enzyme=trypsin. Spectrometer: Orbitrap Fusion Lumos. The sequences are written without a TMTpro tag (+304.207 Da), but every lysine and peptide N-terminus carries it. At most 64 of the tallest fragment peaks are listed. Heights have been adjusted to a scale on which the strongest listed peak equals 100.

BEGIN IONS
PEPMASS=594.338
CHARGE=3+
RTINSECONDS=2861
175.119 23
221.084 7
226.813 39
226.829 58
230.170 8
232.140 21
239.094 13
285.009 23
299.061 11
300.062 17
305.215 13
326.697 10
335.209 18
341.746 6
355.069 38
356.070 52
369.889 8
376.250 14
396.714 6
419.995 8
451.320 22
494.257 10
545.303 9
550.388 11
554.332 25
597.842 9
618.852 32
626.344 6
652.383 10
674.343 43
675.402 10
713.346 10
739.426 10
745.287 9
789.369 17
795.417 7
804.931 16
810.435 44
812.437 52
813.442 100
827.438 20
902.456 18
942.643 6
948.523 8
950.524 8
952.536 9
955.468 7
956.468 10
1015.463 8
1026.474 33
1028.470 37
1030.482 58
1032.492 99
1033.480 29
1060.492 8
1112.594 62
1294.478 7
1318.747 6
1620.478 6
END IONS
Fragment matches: 175.119 y(1), 305.215 whole tag, 326.697 b(3)-NH3++, 335.209 b(3)++, 376.250 b(1), 545.303 y(4), 554.332 b(7)++, 618.852 b(8)++, 652.383 b(3)-NH3, 674.343 y(5), 675.402 b(9)++, 739.426 b(10)++, 789.369 y(6), 902.456 y(7), 1112.594 y(9)
Proposed sequence: AHRPIIDELQER
Certainty: almost certain, 99%
Competing matches: -
Modifications: only the fixed ones; Monoisotopic mass: 1779.9916 Da; Bond coverage: 9 of 11; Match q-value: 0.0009; Observed mass: 1779.992 Da